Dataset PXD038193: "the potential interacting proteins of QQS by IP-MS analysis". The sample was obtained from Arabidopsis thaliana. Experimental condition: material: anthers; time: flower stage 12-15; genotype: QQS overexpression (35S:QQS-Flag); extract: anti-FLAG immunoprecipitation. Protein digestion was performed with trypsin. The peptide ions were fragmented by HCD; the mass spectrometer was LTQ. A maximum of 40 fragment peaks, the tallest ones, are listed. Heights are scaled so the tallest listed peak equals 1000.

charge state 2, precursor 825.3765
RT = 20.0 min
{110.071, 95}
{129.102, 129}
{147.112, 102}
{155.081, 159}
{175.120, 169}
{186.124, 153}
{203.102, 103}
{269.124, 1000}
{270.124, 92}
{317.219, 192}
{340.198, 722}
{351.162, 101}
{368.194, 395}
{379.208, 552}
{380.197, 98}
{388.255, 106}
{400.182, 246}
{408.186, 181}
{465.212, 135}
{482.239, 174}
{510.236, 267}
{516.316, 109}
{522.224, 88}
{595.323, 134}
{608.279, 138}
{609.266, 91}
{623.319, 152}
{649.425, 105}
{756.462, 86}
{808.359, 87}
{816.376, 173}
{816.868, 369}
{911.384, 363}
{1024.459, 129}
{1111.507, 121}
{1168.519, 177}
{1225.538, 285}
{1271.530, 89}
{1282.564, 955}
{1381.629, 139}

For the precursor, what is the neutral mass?
Neutral mass = 2 × (m/z − 1.00728) = 1648.738 Da.

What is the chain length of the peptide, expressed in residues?
A total of 17 residues.

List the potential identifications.
1) PGNVGGGSLSSENDGFR (prob. 99%)

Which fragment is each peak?
| m/z | ion |
|---|---|
| 155.081 | b2 |
| 175.120 | y1 |
| 269.124 | b3 |
| 340.198 | a4 |
| 351.162 | b4-NH3 |
| 368.194 | b4 |
| 379.208 | y3 |
| 408.186 | b5-NH3 |
| 465.212 | b6-NH3 |
| 482.239 | b6 |
| 522.224 | b7-NH3 |
| 608.279 | y5 |
| 609.266 | b8-NH3 |
| 816.376 | precursor-H2O(2+) |
| 816.868 | precursor-NH3(2+) |
| 911.384 | y8 |
| 1024.459 | y9 |
| 1111.507 | y10 |
| 1168.519 | y11 |
| 1225.538 | y12 |
| 1271.530 | b14 |
| 1282.564 | y13 |
| 1381.629 | y14 |

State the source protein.
Nicalin (At3g44330, A0A654FDL4), residues 119 to 135 (not unique: other genes encoding it, 3).

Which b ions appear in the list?
b2, b3, b4, b6 and b14.

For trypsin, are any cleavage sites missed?
Zero.